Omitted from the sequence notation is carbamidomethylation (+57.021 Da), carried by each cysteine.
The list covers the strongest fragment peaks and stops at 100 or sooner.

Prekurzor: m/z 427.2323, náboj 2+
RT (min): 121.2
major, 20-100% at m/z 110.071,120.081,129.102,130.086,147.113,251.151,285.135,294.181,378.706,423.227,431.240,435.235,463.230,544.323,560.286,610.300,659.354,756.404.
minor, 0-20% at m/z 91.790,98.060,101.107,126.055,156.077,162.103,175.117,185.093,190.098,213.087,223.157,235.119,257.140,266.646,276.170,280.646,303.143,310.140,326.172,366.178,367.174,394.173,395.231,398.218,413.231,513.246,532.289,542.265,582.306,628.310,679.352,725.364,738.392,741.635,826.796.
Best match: PPDLHFK - 99%
Mods: none
Elemental formula: C41H60N10O10
Calculated monoisotopic mass: 852.4494 Da
Bonds covered: 6 of 6
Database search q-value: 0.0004
From protein: Aminotransferase family protein (Rmet_2513, Q1LKD6)
Position in protein: 251-257
Species: Cupriavidus metallidurans
Neutral mass: 852.450 Da
Residues the ladder does not order: none
Explained peaks: y1 = 147.113; y2 = 294.181; y3 = 431.240; y4 = 544.323; y5 = 659.354; y6 = 756.404; y6 2+ = 378.706; b3 = 310.140; b4 = 423.227; b5 = 560.286; b5 2+ = 280.646; y1-H2O = 129.102; y1-NH3 = 130.086; y2-H2O = 276.170; y3-H2O = 413.231; y6-H2O = 738.392; a4 = 395.231; a5 = 532.289; int(PD-CO) = 185.093; int(PD) = 213.087; int(LH-CO) = 223.157; int(LH) = 251.151; int(HF-CO) = 257.140; int(HF) = 285.135; int(PDL) = 326.172; int(DLH) = 366.178; int(LHF) = 398.218; int(PDLH) = 463.230; int(DLHF) = 513.246; int(PDLHF) = 610.300; imm(K) = 101.107; imm(H) = 110.071; imm(F) = 120.081

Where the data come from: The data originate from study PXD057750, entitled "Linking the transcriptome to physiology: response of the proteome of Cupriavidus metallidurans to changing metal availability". Source species: Cupriavidus metallidurans CH34. Sample details: medium: Tris-buffered mineral salt medium with sodium gluconate. The protease here was trypsin. Recorded with HCD fragmentation (instrument: Orbitrap Exploris 480).